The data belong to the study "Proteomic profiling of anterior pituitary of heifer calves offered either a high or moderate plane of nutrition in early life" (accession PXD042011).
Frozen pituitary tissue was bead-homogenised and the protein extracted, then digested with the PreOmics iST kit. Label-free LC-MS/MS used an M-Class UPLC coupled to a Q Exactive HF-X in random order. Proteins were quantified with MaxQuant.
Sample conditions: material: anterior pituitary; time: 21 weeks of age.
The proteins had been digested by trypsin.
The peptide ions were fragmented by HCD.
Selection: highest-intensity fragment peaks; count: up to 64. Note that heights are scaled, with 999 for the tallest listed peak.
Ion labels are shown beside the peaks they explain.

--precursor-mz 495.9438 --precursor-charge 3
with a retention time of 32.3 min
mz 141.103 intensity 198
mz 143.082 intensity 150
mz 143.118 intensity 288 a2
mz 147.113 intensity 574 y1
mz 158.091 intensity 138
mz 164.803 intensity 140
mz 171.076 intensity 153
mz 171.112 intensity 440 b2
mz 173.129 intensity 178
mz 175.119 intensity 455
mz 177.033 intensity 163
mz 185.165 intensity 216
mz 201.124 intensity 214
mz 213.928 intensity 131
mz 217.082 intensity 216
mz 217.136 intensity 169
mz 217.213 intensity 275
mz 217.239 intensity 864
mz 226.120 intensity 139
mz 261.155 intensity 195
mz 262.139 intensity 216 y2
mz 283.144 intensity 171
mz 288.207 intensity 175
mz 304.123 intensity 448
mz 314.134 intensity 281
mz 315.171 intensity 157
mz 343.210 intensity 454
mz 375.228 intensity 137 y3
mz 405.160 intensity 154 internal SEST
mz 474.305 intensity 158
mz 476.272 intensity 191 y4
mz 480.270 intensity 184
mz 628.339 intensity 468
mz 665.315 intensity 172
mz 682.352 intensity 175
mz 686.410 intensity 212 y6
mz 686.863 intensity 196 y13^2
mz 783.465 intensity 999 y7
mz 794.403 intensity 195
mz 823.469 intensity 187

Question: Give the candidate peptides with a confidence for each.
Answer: IGSESTKPPITLDK - 0.99

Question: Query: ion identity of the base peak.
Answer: m/z 783.465 is y7: the last 7 residues (PPITLDK), charge 1+.

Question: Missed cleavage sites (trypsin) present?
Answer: Missed cleavages: none.